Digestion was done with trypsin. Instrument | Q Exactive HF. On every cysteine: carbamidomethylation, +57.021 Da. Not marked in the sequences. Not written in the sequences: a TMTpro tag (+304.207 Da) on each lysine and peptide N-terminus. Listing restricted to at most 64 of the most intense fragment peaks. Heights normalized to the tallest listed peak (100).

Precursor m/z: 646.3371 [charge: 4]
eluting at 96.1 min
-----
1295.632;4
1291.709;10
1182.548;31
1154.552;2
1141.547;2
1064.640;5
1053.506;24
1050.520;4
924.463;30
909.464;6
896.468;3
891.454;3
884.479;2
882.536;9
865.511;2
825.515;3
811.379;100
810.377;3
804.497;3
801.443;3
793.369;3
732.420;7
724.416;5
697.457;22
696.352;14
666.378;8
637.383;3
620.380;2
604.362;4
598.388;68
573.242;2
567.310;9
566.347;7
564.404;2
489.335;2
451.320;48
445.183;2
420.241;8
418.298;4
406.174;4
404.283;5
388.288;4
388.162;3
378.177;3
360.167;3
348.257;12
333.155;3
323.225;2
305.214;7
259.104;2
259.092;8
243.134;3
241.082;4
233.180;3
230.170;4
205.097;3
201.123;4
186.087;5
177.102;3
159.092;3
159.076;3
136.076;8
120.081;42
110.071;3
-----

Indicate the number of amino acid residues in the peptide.
The peptide is 18 residues long.

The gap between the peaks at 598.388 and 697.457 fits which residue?
That is a gap of 99.069, so it matches valine (V) (residue mass 99.068).

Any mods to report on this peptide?
No, none to report.

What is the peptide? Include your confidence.
* DFEDIEEIGSGGFGQVFK, 99%

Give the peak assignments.
811.379	b4
598.388	y2
451.320	y1
120.081	immonium F
1182.548	b7
924.463	b5
1053.506	b6
697.457	y3
696.352	b3
882.536	y5
567.310	b2
259.092	internal EE
420.241	b1
305.214	cleaved tag
186.087	internal GQ
1295.632	b8
241.082	internal EE-H2O
793.369	b4-H2O
896.468	a5
333.155	internal FGQ
825.515	y4
243.134	internal IE
177.102	internal GF-CO
205.097	internal GF
865.511	y5-NH3
1154.552	a7
259.104	internal GSGG

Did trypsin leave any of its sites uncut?
It has none.

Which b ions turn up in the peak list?
b1, b2, b3, b4, b5, b6, b7 and b8.

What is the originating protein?
Interferon-induced, double-stranded RNA-activated protein kinase (Eif2ak2, Q63184), residues 235 to 252.

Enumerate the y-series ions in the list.
y1, y2, y3, y4 and y5.